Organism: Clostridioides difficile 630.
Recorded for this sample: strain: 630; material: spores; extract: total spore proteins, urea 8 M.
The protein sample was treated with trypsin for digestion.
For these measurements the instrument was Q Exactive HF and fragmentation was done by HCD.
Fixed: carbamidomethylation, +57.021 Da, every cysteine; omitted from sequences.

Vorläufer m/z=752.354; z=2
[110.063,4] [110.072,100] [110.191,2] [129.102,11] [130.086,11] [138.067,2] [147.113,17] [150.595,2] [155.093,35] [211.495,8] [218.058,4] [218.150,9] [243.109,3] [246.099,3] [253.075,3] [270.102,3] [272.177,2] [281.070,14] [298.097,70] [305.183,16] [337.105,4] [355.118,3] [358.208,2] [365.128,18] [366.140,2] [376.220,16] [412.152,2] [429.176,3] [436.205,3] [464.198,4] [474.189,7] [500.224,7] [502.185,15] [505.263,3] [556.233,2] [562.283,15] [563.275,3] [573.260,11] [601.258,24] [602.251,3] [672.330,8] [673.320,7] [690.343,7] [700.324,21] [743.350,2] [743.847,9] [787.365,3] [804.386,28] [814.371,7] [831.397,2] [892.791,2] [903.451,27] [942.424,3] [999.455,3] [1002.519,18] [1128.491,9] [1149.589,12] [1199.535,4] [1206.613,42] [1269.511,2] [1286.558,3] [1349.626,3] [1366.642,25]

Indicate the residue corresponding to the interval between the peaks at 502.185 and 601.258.
Observed 99.073, residue mass 99.068, matched to valine (V).

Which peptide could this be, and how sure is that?
HCGFVVNQGEASAK
Probability correct: 0.99
Not ruled out: nothing close

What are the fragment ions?
147.113 -> y1, 218.150 -> y2, 305.183 -> y3, 376.220 -> y4, 505.263 -> y5, 562.283 -> y6, 690.343 -> y7, 804.386 -> y8, 903.451 -> y9, 1002.519 -> y10, 1149.589 -> y11, 1206.613 -> y12, 1366.642 -> y13, 298.097 -> b2, 355.118 -> b3, 502.185 -> b4, 601.258 -> b5, 700.324 -> b6, 814.371 -> b7, 942.424 -> b8, 999.455 -> b9, 500.224 -> b9++, 1128.491 -> b10, 1199.535 -> b11, 1286.558 -> b12, 129.102 -> y1-H2O, 130.086 -> y1-NH3, 358.208 -> y4-H2O, 672.330 -> y7-H2O, 673.320 -> y7-NH3, 787.365 -> y8-NH3, 1349.626 -> y13-NH3, 337.105 -> b3-H2O, 556.233 -> b10-NH3++, 270.102 -> a2, 474.189 -> a4, 573.260 -> a5, 743.350 -> p-H2O++, 743.847 -> p-NH3++, 218.058 -> internal CG, 243.109 -> internal NQ, 365.128 -> internal CGF, 429.176 -> internal NQGE, 464.198 -> internal CGFV, 110.072 -> Imm-H

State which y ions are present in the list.
y1, y2, y3, y4, y5, y6, y7, y8, y9, y10, y11, y12 and y13.

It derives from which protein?
UDP-N-acetylenolpyruvoylglucosamine reductase (murB, Q180P9), residues 260 to 273.